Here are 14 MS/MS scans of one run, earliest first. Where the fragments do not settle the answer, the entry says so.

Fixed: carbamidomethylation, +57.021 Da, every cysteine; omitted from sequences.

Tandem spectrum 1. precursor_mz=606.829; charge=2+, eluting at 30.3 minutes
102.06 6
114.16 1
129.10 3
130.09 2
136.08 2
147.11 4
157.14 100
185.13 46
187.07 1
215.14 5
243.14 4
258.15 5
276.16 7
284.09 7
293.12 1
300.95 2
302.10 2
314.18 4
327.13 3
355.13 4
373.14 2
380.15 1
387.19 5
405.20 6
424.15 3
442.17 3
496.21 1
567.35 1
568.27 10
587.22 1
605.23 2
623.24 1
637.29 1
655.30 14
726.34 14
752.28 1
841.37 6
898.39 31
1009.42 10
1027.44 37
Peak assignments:
- 567.35: y5
Proposed sequence: SDQTTIIAAHR, probability 60%
Measured neutral mass: 1211.643 Da

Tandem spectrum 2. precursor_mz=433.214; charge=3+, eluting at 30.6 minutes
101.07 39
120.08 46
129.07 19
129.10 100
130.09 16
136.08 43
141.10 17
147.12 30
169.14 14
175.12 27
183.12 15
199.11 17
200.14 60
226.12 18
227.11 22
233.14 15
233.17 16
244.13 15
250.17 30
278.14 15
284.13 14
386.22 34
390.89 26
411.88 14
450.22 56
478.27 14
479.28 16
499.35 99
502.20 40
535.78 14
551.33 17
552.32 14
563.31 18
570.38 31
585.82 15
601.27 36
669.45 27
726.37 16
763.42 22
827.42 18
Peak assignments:
- 120.08: Imm-F
- 130.09: y1-NH3
- 147.12: y1
- 551.33: y4
Proposed sequence: M(+15.99)LGQDDAFEKK, probability 60%
Measured neutral mass: 1296.620 Da

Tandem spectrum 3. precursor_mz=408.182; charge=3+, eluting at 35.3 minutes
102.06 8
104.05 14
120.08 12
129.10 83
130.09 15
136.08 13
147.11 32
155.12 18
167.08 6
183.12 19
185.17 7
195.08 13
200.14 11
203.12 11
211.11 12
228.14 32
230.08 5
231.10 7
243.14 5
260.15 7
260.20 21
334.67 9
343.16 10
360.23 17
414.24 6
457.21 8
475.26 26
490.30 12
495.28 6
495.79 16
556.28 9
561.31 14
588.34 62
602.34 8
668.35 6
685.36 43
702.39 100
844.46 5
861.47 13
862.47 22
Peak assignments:
- 102.06: a1
- 104.05: Imm-M
- 120.08: Imm-F
- 130.09: y1-NH3
- 136.08: Imm-Y
- 147.11: y1
- 334.67: y5++
- 668.35: y5
Proposed sequence: EM(+15.99)YDFMDKK, probability 80% / EMYDFM(+15.99)DKK, probability 10%
Positional isomers that this scan does not fully resolve.
From protein: Histidine--tRNA ligase (hisS, A0AAW8RCM8); Measured neutral mass: 1221.524 Da

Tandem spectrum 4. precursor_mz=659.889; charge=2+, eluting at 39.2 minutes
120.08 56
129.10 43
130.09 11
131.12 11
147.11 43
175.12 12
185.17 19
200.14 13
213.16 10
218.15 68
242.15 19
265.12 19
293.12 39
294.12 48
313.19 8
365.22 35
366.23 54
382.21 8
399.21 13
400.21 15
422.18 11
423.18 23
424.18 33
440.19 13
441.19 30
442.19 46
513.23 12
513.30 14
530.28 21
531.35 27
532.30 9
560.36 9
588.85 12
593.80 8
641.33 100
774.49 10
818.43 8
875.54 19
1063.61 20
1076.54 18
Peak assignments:
- 175.12: y1
- 313.19: b4
- 532.30: y10++
- 560.36: y5
- 588.85: y11++
- 774.49: y7
- 875.54: y8
- 1063.61: y10
Proposed sequence: AAIGMTLTGTVKR, probability 90%
Chemical formula: C56H103N17O17S; Backbone bonds with an ion: 7 of 12; From protein: 30S ribosomal protein S1 (CKN69_10465, A0A7Z8CXC2); Measured neutral mass: 1317.763 Da; Order not shown by the fragments: L7-T8, G9-K12

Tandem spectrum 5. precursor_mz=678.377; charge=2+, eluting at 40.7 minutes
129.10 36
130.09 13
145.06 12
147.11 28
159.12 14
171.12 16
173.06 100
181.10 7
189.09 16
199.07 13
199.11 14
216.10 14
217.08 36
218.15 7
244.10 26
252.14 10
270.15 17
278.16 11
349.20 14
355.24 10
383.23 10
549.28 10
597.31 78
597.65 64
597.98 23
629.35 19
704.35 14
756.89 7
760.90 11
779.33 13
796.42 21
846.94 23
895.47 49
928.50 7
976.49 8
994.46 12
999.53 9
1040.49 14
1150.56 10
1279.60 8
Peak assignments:
- 171.12: b2
- 629.35: y6
- 796.42: y8-NH3
- 928.50: y9
- 999.53: y10
Proposed sequence: GLSVADALPGGKDR, probability 90%
Chemical formula: C57H98N18O20; Backbone bonds with an ion: 4 of 13; Measured neutral mass: 1354.739 Da; Order not shown by the fragments: G1-L2, S3-V4, D6-L8, P9-R14

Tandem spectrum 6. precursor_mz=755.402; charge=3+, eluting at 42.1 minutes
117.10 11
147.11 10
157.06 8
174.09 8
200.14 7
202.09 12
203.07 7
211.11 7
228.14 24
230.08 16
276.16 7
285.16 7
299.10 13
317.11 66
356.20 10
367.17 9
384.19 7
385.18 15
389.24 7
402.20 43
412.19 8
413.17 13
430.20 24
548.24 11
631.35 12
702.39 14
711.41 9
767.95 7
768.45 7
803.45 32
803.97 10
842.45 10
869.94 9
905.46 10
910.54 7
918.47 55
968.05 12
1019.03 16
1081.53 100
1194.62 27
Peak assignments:
- 147.11: y1
- 200.14: a2
- 211.11: b2-NH3
- 228.14: b2
- 285.16: b3
- 356.20: b4
- 842.45: y8
- 869.94: y17++
- 905.46: y18++
- 1019.03: y21++
Proposed sequence: VQGAVAGVMISASHNPAQDNGIK, probability 90%
Chemical formula: C95H158N30O32S; Backbone bonds with an ion: 7 of 22; From protein: Phosphoglucosamine mutase (glmM, A0A2R7ZWE5); Measured neutral mass: 2263.184 Da; Order not shown by the fragments: V1-Q2, G7-N15, P16-I22

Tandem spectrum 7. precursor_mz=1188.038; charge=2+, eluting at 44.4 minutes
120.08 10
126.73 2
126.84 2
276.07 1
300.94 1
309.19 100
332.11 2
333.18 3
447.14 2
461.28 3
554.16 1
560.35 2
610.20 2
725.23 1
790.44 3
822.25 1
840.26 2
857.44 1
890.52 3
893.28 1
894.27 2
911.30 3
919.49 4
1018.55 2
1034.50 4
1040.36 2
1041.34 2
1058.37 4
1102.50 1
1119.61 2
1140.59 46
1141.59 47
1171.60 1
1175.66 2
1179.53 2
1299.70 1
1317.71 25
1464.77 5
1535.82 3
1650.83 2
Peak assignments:
- 120.08: Imm-F
- 332.11: b3
- 333.18: y3
- 447.14: b4
- 461.28: y4
- 554.16: internal CDYD
- 560.35: y5
- 610.20: b5
- 725.23: b6
- 790.44: y7
- 822.25: b7-H2O
- 840.26: b7
- 893.28: b8-H2O
- 894.27: b8-NH3
- 911.30: b8
- 919.49: y8
- 1018.55: y9
- 1040.36: b9-H2O
- 1041.34: b9-NH3
- 1058.37: b9
- 1102.50: y19++
- 1119.61: y10
- 1179.53: prec-NH3++
- 1299.70: y12-H2O
- 1317.71: y12
- 1464.77: y13
- 1535.82: y14
- 1650.83: y15
Proposed sequence: GNCDYDDAFPTTVETEVKGEK, probability 99%
Chemical formula: C100H151N25O40S; Backbone bonds with an ion: 15 of 20; From protein: Phosphoesterase (CKN69_12920, A0A2R8A1R2); Measured neutral mass: 2374.061 Da; Order not shown by the fragments: G1-N2, P10-T11, T15-E16, G19-K21

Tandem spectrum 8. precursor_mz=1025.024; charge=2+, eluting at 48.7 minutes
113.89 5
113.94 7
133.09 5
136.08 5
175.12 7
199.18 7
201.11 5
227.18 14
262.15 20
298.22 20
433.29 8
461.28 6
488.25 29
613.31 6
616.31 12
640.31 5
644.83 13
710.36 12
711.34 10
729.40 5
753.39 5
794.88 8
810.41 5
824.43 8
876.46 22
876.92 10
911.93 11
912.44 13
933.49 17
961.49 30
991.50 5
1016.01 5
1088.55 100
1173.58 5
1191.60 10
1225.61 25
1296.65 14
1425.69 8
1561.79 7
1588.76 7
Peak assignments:
- 136.08: Imm-Y
- 175.12: y1
- 199.18: a2
- 227.18: b2
- 262.15: y2
- 298.22: b3
- 433.29: a4
- 461.28: b4
- 488.25: y4
- 613.31: y10++
- 616.31: y5
- 729.40: y6
- 753.39: b6
- 794.88: y13++
- 824.43: b7
- 911.93: y15++
- 912.44: y15++ isotope
- 933.49: a8
- 961.49: b8
- 991.50: y8
- 1016.01: prec-H2O++
- 1088.55: y9
- 1173.58: b10
- 1225.61: y10
- 1296.65: y11
- 1425.69: y12
- 1561.79: b13
- 1588.76: y13
Proposed sequence: LLAYYEAHPDFIQPESR, probability 99%
Chemical formula: C95H137N23O28; Backbone bonds with an ion: 14 of 16; From protein: Methionine--tRNA ligase (metG, A0AAW8R6U2); Measured neutral mass: 2048.033 Da; Order not shown by the fragments: P14-E15

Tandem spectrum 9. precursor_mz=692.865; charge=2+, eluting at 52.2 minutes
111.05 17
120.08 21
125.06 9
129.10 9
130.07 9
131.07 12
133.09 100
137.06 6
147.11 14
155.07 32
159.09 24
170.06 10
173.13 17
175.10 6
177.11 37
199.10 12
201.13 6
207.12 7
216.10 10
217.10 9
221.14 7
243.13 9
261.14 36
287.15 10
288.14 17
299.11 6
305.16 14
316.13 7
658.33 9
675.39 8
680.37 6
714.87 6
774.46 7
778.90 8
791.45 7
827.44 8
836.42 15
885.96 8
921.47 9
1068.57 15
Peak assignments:
- 147.11: y1
- 159.09: Imm-W
- 774.46: y6
Proposed sequence: MDNHILQSWLK, probability 60%
Measured neutral mass: 1383.715 Da

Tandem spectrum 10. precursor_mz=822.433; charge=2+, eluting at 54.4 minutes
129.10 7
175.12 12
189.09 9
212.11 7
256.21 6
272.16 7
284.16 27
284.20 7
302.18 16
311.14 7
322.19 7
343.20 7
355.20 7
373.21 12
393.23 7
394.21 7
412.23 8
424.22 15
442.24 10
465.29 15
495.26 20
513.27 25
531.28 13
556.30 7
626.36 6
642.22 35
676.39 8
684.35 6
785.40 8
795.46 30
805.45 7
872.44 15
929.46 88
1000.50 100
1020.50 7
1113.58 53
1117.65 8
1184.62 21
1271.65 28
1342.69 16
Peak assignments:
- 175.12: y1
- 189.09: b2
- 272.16: internal SIA
- 284.16: b3-H2O
- 302.18: b3
- 322.19: y2
- 343.20: internal IASA
- 355.20: b4-H2O
- 373.21: b4
- 393.23: y3
- 442.24: b5-H2O
- 513.27: b6-H2O
- 531.28: b6
- 556.30: y4
- 626.36: b7-H2O
- 684.35: y5
- 785.40: y6
- 872.44: y7
- 929.46: y8
- 1000.50: y9
- 1113.58: y10
- 1184.62: y11
- 1271.65: y12
- 1342.69: y13
Proposed sequence: TSIASAIAGSTQYAFR, probability 99%
Chemical formula: C72H114N20O24; Backbone bonds with an ion: 14 of 15; From protein: Replication-associated recombination protein A (CKN69_11490, A0A7Z8CZF9); Measured neutral mass: 1642.851 Da; Order not shown by the fragments: T1-S2

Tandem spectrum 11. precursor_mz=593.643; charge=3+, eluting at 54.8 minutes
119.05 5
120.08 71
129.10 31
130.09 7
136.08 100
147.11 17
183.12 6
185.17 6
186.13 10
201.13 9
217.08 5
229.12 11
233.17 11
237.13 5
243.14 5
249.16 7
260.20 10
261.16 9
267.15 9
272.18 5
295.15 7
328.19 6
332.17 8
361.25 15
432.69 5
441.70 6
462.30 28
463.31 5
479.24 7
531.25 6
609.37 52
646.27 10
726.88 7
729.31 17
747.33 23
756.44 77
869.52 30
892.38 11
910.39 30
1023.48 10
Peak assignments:
- 120.08: Imm-F
- 129.10: y1-H2O
- 130.09: y1-NH3
- 136.08: Imm-Y
- 147.11: y1
- 186.13: b2
- 217.08: internal SE
- 233.17: internal LF-CO
- 260.20: y2
- 261.16: internal LF
- 267.15: internal FF-CO
- 295.15: internal FF
- 361.25: y3
- 462.30: y4
- 531.25: b5
- 609.37: y5
- 646.27: b6
- 729.31: b7-H2O
- 747.33: b7
- 756.44: y6
- 869.52: y7
- 892.38: b8-H2O
- 910.39: b8
- 1023.48: b9
Proposed sequence: GKSEEDTYLFFTTLK, probability 99%
Chemical formula: C82H123N17O27; Backbone bonds with an ion: 11 of 14; From protein: DNA gyrase subunit A (gyrA, A0A2R8A4Q2); Measured neutral mass: 1777.907 Da; Order not shown by the fragments: G1-K2, S3-E5

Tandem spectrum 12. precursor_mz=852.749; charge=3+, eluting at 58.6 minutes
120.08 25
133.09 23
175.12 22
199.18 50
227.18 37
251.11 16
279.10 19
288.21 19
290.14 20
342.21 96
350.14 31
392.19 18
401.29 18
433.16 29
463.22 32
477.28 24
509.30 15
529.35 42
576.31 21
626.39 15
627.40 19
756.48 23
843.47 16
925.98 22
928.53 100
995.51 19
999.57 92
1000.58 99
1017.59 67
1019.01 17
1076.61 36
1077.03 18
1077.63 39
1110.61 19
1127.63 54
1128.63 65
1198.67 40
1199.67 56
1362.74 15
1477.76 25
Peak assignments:
- 120.08: Imm-F
- 509.30: y10++
- 925.98: y17++
- 999.57: y10-H2O
- 1000.58: y10-H2O isotope
- 1017.59: y10
- 1019.01: y18++
Proposed sequence: EAGFDWAEDMHHIPFGLITQGGK, probability 60%
Measured neutral mass: 2555.225 Da

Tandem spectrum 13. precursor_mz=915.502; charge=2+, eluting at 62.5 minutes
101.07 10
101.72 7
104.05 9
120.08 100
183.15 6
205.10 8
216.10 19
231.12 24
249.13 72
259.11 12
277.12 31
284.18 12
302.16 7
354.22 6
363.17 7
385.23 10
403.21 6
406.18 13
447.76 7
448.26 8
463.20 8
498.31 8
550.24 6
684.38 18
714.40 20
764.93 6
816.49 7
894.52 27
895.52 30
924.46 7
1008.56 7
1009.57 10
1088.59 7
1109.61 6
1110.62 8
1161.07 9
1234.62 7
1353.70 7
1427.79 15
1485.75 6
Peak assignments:
- 104.05: Imm-M
- 302.16: b3
- 403.21: b4
- 714.40: y12++
- 764.93: y13++
- 1427.79: y12
Proposed sequence: GIMTPLETIEKEIAER, probability 60%
Measured neutral mass: 1828.989 Da

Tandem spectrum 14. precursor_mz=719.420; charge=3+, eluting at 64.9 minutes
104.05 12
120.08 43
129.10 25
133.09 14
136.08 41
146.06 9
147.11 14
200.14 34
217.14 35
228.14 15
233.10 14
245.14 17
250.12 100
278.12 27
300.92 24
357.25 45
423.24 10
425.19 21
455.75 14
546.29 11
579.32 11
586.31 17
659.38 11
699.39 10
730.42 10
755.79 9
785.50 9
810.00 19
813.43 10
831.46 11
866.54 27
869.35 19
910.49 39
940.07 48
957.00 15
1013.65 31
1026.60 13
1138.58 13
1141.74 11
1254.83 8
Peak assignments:
- 120.08: Imm-F
- 129.10: y1-H2O
- 136.08: Imm-Y
- 147.11: y1
- 200.14: internal LN-CO
- 228.14: internal LN
- 250.12: a2
- 278.12: b2
- 357.25: y3
- 425.19: b3
- 810.00: y14++
- 866.54: y15++
- 940.07: y16++
- 1013.65: y9
- 1141.74: y10
- 1254.83: y11
Proposed sequence: NYFLNSYIKPVSFLLPIK, probability 90%
Chemical formula: C107H162N22O25; Backbone bonds with an ion: 8 of 17; From protein: ATP synthase subunit a (atpB, A0A2R7ZZ38); Measured neutral mass: 2155.238 Da; Order not shown by the fragments: N1-Y2, N5-Y7, P10-L15, P16-I17
Further peaks fit a co-eluting peptide: MLADIAVHDAAAFTALAEQAK [z=3] - b2 245.14, y5 546.29, y6 659.38, y7 730.42, y8 831.46

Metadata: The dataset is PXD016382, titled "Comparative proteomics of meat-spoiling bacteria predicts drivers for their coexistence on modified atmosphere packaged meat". The sample: material: bacterial cells; medium: meat simulation medium; time: exponential growth phase. Proteins were proteolysed with trypsin. The measurements used Q Exactive HF-X as the mass spectrometer and HCD for fragmentation.